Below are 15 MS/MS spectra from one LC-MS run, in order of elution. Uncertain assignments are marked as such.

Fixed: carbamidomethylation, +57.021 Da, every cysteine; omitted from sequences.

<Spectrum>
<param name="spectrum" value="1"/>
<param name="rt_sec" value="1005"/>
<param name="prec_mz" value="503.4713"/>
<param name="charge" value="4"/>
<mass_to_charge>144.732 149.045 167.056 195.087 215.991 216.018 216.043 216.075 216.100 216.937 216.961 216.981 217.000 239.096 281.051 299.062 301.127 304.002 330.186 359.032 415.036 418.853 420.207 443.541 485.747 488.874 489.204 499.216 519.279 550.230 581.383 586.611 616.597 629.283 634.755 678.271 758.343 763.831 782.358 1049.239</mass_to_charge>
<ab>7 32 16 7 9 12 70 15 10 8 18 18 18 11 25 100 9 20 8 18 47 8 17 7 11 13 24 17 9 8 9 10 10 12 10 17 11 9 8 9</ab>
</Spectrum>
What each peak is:
y4 420.207
y5 519.279
b5 629.283
b6 758.343
b10^2+ 634.755
b11^2+ 678.271
b14^3+ 550.230
prec-17^4+ 499.216
Peptide: DRVEEEHEDESHVGSEK [90%]

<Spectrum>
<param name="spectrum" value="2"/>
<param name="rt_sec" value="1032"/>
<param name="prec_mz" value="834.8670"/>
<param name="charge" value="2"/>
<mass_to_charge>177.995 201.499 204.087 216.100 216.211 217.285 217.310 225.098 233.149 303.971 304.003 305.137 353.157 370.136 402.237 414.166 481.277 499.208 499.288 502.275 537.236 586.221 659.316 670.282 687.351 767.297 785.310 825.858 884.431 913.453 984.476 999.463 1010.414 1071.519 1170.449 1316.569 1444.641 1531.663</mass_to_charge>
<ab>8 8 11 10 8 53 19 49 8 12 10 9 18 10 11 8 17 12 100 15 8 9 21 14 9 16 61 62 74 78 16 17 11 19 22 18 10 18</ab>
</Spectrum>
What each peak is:
y4 402.237
y5 499.288
y6 659.316
y8 884.431
y9 999.463
y12 1316.569
y13 1444.641
y14 1531.663
b2 225.098
b3 353.157
b6 670.282
b7 785.310
b9 1010.414
b10 1170.449
y5-18 481.277
b5-18 537.236
b7-18 767.297
prec-18^2+ 825.858
int. SQ 216.100
Peptide: HSQTTDDPQCPPGTK [99%]

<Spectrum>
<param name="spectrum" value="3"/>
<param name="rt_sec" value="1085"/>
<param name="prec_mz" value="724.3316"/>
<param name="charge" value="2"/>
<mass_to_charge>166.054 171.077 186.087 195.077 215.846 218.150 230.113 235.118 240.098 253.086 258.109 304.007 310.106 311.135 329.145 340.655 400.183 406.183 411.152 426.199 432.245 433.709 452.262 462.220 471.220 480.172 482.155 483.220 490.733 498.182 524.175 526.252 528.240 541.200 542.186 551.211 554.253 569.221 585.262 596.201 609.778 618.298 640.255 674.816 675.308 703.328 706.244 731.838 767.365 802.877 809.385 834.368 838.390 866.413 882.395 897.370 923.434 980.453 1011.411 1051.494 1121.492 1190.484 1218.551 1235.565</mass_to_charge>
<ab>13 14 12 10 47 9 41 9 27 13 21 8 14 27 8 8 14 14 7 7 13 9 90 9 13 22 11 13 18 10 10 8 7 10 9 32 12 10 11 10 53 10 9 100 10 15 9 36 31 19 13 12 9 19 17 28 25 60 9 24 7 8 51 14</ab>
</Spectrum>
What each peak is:
y4 432.245
y6 618.298
y11 1121.492
y12 1218.551
y12^2+ 609.778
b2 230.113
Peptide: TQPSAETDGEPSTK [90%]

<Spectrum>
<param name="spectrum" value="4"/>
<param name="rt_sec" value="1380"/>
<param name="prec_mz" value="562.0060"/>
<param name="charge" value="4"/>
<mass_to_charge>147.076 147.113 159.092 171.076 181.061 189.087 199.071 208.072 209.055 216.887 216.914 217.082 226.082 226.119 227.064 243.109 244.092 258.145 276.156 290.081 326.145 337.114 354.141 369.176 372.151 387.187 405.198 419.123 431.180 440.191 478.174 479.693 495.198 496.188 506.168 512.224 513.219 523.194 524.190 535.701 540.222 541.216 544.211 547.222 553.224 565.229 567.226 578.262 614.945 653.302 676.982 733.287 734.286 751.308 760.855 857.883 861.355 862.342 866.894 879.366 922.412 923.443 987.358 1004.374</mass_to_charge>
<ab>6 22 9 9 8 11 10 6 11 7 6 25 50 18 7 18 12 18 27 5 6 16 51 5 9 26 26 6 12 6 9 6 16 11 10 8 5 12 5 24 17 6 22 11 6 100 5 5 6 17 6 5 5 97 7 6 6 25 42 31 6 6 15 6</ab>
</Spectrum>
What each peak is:
y1 147.113
y2 276.156
y3 405.198
y12^2+ 760.855
y14^2+ 866.894
y14^3+ 578.262
y16^3+ 653.302
y17^3+ 676.982
b2 217.082
y2-18 258.145
y3-18 387.187
y14-18^2+ 857.883
y15-17^2+ 922.412
b2-18 199.071
a2 189.087
Peptide: TDAPQPDVKEDEEEKEEEK [90%]

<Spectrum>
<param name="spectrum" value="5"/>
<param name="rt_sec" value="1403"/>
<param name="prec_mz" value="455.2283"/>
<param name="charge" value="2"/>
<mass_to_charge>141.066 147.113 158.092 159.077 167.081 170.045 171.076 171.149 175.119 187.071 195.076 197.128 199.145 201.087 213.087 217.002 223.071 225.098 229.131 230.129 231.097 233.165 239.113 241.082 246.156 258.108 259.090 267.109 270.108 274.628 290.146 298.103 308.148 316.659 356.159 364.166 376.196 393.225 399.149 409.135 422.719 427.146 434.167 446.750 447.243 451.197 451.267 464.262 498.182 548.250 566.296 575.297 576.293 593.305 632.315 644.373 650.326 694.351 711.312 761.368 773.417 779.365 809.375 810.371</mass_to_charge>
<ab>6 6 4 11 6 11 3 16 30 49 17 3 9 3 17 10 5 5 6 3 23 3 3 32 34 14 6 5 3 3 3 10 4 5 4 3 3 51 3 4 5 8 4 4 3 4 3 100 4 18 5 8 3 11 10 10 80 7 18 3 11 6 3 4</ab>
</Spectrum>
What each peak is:
y1 147.113
y3 364.166
y4 451.197
y5 548.250
y5^2+ 274.628
y6 711.312
y6^2+ 356.159
y7 810.371
b2 199.145
y4-17 434.167
a2 171.149
Peptide: VVYPSCGK [90%]

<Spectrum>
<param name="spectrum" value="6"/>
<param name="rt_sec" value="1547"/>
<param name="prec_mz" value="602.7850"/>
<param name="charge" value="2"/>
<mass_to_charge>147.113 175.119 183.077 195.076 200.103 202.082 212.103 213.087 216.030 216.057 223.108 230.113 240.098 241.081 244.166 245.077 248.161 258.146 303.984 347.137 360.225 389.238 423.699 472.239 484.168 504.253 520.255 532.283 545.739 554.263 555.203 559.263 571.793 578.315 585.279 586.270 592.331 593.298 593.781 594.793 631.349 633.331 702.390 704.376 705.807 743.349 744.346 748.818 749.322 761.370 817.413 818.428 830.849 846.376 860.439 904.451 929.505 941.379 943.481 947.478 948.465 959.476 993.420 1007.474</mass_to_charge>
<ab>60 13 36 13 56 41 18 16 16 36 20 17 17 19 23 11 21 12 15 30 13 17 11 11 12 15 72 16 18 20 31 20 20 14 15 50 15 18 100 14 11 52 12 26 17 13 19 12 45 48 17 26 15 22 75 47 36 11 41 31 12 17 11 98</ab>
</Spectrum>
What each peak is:
y1 147.113
y3 360.225
y4 520.255
y6 704.376
y7 818.428
b2-18 240.098
b2-17 241.081
b4-17 484.168
b5-17 555.203
b8-18 941.379
a2 230.113
prec-18^2+ 593.781
Peptide: QEENAICNVK [99%]

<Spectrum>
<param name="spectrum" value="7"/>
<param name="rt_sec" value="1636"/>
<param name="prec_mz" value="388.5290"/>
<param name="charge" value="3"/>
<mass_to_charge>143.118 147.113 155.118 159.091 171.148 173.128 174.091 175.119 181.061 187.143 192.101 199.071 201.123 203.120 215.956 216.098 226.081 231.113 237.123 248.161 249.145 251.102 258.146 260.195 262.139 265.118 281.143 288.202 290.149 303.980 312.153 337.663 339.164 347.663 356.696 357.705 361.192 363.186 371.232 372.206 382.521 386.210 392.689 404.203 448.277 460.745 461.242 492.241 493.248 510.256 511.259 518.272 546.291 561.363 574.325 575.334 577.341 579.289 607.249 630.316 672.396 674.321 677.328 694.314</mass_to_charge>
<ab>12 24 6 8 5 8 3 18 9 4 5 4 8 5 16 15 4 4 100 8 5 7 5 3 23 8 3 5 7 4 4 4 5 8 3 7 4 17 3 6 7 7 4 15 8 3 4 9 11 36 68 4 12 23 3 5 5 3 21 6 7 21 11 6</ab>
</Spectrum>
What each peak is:
y1 147.113
y4 579.289
y4^2+ 290.149
y5 694.314
y5^2+ 347.663
y6^2+ 404.203
y7^2+ 460.745
y4-18^2+ 281.143
y5-64 630.316
y6-64^2+ 372.206
b2-18 226.081
b3-18 339.164
a2 216.098
prec-18^3+ 382.521
y7^2+ isotope 461.242
Peptide: QDILDEM(+15.99)RK [90%]

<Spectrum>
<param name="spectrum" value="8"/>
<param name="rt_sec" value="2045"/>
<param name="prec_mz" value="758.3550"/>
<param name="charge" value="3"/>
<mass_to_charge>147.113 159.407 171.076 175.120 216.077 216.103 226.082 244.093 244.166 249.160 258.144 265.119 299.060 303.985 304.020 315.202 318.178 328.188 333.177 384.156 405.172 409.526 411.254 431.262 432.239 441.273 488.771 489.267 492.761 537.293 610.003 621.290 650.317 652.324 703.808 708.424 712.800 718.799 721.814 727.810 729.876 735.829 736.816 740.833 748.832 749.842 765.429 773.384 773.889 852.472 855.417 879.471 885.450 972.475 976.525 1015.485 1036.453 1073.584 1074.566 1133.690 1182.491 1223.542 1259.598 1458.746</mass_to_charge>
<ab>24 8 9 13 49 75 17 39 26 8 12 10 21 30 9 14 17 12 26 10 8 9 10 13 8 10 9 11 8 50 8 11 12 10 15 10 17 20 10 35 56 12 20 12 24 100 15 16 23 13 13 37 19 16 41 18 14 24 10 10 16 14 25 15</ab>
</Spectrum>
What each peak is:
y1 147.113
y2 244.166
y3 315.202
y9 879.471
y10 976.525
y10^2+ 488.771
y11 1073.584
y11^2+ 537.293
y16 1458.746
y16^2+ 729.876
y17^2+ 773.384
y21^2+ 1015.485
b2 244.093
b2-18 226.082
b4-18 384.156
b12-18 1182.491
y17^2+ isotope 773.889
Peptide: NEGTYYSPSGSGPPPSGSHVAPK [90%]

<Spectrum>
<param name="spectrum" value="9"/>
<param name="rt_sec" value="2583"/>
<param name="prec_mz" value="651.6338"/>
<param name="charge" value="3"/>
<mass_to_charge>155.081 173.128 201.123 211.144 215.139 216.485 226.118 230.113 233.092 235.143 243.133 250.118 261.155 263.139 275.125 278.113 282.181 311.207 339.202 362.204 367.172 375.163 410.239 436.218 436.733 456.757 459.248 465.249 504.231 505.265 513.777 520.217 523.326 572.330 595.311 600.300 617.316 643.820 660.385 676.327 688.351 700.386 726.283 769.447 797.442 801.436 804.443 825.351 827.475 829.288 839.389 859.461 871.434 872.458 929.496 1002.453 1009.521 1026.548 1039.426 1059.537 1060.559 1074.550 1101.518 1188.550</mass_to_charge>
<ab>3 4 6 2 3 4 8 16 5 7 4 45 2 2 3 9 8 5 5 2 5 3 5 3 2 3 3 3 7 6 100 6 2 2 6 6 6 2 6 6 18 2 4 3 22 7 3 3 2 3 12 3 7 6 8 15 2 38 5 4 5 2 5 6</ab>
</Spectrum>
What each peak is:
y7 871.434
y7^2+ 436.218
b6 726.283
b7 825.351
Peptide: AHQEMEVEQPCIQEPK [55%]; alternatively QFKCQDDNVEGDRVSR [5%]
Another sequence also explains some of the peaks.
Probable second peptide in the scan: ISVYYNEATGGK (2+, m/z 651.32): b2 201.123, y3 261.155, y4 362.204, y7 676.327, y8 839.389, y9 1002.453, y10 1101.518, y11 1188.550

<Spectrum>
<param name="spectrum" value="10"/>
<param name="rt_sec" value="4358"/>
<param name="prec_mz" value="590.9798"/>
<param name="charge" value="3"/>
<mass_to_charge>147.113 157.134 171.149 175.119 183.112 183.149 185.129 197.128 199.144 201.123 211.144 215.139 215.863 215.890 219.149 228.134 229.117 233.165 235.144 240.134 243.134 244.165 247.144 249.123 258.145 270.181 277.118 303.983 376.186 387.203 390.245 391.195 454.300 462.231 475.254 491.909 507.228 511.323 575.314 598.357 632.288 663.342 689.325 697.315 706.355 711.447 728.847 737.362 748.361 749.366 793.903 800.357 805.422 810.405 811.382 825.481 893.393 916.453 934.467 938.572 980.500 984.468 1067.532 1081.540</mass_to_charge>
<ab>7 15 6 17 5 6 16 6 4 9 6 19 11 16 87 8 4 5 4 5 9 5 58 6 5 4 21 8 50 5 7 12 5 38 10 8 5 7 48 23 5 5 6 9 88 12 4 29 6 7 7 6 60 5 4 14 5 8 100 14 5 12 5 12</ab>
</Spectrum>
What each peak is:
y1 147.113
y3 390.245
y6 663.342
y8 893.393
y11^2+ 632.288
y13^2+ 737.362
y13^3+ 491.909
y14^2+ 793.903
b2 185.129
y13-17^2+ 728.847
a2 157.134
Peptide: ALLPLELQDDGTDSRK [90%]
Probable second peptide in the scan: VFEVMLATDR (2+, m/z 590.81): y1 175.119, b2 247.144, b3 376.186, y3 391.195, y4 462.231, b4 475.254, y5 575.314, y6 706.355, y7 805.422, y8 934.467, y9 1081.540

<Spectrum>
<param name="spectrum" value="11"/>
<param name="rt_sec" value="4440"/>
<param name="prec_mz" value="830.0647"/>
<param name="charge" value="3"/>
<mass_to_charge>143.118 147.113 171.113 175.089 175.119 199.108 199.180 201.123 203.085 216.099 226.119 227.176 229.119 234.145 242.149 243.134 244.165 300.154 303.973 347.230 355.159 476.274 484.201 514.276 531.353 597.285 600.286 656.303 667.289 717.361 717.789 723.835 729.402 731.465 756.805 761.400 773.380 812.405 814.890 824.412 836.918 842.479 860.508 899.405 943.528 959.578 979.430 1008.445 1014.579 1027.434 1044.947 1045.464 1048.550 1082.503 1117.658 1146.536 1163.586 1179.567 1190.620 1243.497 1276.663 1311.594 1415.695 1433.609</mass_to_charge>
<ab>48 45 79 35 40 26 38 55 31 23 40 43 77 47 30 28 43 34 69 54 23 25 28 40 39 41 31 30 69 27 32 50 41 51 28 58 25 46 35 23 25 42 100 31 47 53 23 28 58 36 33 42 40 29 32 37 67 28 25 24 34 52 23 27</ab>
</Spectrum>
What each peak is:
y1 147.113
y2 234.145
y3 347.230
y5 531.353
y7 731.465
y8 860.508
y9 959.578
y11 1117.658
b2 203.085
b18^2+ 979.430
a2 175.089
Peptide: MAEGLEHTDEEEGTVETVAILSK [90%]

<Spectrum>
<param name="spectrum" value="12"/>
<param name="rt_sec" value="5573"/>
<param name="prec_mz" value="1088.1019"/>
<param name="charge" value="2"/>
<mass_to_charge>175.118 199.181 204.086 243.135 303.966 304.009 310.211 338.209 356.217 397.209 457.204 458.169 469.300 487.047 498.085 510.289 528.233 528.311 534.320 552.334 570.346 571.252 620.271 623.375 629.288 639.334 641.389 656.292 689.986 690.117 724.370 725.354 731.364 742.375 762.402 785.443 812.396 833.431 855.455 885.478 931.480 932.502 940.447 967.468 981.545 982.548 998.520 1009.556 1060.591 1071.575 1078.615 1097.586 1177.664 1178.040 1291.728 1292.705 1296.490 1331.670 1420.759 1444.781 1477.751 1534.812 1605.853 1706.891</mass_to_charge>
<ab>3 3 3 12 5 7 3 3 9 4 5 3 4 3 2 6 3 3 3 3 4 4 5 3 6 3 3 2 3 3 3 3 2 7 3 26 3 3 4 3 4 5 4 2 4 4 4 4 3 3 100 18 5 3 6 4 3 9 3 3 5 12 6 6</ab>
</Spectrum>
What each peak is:
y7 785.443
y9 981.545
y10 1078.615
y11 1177.664
y12 1291.728
y13 1420.759
y15 1534.812
y16 1605.853
y17 1706.891
b2 243.135
b3 356.217
b4 469.300
b5 570.346
b6 641.389
b10 998.520
b11 1097.586
y10-18 1060.591
b3-18 338.209
b5-18 552.334
b6-18 623.375
int. VPI 310.211
int. PIEEAV 639.334
y9 isotope 982.548
Peptide: ELIITAGGENVPPVPIEEAVK [99%]

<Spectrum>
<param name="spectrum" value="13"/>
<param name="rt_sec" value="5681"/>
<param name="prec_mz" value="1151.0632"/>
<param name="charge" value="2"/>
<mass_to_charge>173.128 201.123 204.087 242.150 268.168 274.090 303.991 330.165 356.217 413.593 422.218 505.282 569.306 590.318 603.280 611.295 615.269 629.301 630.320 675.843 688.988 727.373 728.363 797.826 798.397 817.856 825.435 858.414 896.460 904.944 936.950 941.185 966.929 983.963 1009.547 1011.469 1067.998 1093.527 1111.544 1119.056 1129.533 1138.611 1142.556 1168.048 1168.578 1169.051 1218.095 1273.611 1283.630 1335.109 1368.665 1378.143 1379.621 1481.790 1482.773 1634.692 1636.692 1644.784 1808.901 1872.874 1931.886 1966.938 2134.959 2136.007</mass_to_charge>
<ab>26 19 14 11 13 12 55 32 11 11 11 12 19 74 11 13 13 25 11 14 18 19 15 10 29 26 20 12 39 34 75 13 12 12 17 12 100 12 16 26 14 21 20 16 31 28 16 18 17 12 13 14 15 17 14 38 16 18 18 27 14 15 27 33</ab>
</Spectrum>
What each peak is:
y5 728.363
y6 825.435
y9 1168.578
y10 1283.630
y13 1644.784
y15 1872.874
y15^2+ 936.950
b2 201.123
b3 330.165
y15-64^2+ 904.944
b17-18^2+ 1011.469
a2 173.128
prec-64^2+ 1119.056
prec-17^2+ 1142.556
Peptide: TVEVPMM(+15.99)TLDLETPYFRDK [85%]; alternatively TVEVPM(+15.99)MTLDLETPYFRDK [5%]
The fragments leave the site open.

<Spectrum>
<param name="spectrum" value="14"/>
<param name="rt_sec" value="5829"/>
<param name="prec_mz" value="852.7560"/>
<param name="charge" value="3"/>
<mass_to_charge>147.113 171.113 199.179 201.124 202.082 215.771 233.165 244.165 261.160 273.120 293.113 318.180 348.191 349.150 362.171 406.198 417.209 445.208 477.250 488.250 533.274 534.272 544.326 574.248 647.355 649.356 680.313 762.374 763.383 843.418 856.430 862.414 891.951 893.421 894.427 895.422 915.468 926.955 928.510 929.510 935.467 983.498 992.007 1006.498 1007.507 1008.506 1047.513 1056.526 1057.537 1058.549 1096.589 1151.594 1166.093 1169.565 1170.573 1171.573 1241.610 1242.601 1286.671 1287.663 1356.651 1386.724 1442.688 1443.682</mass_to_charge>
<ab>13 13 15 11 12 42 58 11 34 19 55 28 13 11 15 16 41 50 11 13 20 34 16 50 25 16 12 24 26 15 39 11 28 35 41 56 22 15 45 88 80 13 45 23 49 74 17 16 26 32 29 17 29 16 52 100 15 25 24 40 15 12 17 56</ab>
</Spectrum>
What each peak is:
y1 147.113
y4 544.326
y8 915.468
y10 1151.594
y15^2+ 856.430
y16^2+ 891.951
y17^2+ 935.467
y18^2+ 992.007
y19^2+ 1056.526
b4 445.208
b5 574.248
y17-17^2+ 926.955
y18-17^2+ 983.498
y19-18^2+ 1047.513
int. LYE 406.198
Peptide: (-17.03)-QGLYELSAGNFELHVAQGDHFIK [90%]

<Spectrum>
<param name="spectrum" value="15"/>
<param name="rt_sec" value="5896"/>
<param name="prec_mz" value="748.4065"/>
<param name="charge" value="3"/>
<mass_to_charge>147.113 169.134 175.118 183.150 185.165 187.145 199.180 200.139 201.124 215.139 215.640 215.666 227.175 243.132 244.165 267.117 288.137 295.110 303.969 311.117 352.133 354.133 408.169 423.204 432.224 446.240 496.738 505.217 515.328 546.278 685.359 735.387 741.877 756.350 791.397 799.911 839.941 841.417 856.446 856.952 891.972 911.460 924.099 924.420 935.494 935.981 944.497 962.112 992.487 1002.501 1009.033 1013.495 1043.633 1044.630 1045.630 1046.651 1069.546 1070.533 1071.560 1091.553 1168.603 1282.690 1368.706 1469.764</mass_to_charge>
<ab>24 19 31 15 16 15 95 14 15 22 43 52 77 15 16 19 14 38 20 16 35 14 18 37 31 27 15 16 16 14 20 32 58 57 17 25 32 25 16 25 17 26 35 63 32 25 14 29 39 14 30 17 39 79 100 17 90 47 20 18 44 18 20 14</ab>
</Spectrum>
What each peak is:
y1 175.118
y4 515.328
y8 911.460
y10 1069.546
y11 1168.603
y13 1368.706
y14 1469.764
y14^2+ 735.387
y15^2+ 799.911
y16^2+ 856.446
y17^2+ 891.972
y18^2+ 935.494
y19^2+ 1009.033
b2 227.175
y15-17^2+ 791.397
b9-18 944.497
a2 199.180
y16^2+ isotope 856.952
Peptide: ILFSALETSLVGTSGHDLINR [99%]

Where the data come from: The sample was prepared from Bos taurus. Sample conditions: material: testes parenchyma. The protein sample was treated with trypsin for digestion. The instrument in this experiment was Q Exactive; ions were fragmented by HCD.